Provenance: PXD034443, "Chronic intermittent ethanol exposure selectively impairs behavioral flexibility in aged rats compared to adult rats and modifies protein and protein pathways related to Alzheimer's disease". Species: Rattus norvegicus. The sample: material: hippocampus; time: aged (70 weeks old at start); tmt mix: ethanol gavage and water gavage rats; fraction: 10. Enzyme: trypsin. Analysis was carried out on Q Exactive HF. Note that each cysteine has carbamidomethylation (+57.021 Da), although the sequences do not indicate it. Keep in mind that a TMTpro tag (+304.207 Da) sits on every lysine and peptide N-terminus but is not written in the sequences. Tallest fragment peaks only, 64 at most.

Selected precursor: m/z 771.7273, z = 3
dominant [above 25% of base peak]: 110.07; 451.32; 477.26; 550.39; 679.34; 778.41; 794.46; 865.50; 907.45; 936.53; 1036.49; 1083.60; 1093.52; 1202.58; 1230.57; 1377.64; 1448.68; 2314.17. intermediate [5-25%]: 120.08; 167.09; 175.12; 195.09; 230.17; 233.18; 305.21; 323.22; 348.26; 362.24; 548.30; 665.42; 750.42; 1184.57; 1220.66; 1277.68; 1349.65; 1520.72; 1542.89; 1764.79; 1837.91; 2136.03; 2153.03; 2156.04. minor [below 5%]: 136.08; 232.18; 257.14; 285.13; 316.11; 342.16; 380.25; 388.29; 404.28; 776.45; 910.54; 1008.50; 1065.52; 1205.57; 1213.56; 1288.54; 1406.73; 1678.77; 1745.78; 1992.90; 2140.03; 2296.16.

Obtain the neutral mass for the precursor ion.
A neutral mass of 2312.160 Da follows from (m/z − 1.00728) × 3.

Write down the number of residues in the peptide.
16 residues long.

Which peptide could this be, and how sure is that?
1. GN[+0.9840]AMVEEGHFAAEDVK - 99%

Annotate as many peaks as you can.
451.32 y1 +K | 550.39 y2 +V | 665.42 y3 +D | 794.46 y4 +E | 865.50 y5 +A | 936.53 y6 +A | 1083.60 y7 +F | 1220.66 y8 +H | 1277.68 y9 +G | 1406.73 y10 +E | 362.24 b1 +G | 477.26 b2 +N[+0.9840] | 548.30 b3 +A | 679.34 b4 +M | 778.41 b5 +V | 907.45 b6 +E | 1036.49 b7 +E | 1093.52 b8 +G | 1230.57 b9 +H | 1377.64 b10 +F | 1448.68 b11 +A | 776.45 y4-H2O | 1745.78 b14-H2O | 750.42 a5 | 1008.50 a7 | 1065.52 a8 | 1202.58 a9 | 1349.65 a10 | 167.09 int(GH-CO) | 195.09 int(GH) | 257.14 int(HF-CO) | 285.13 int(HF) | 316.11 int(EEG) | 342.16 int(GHF) | 110.07 imm(H) | 120.08 imm(F) | 305.21 tag ion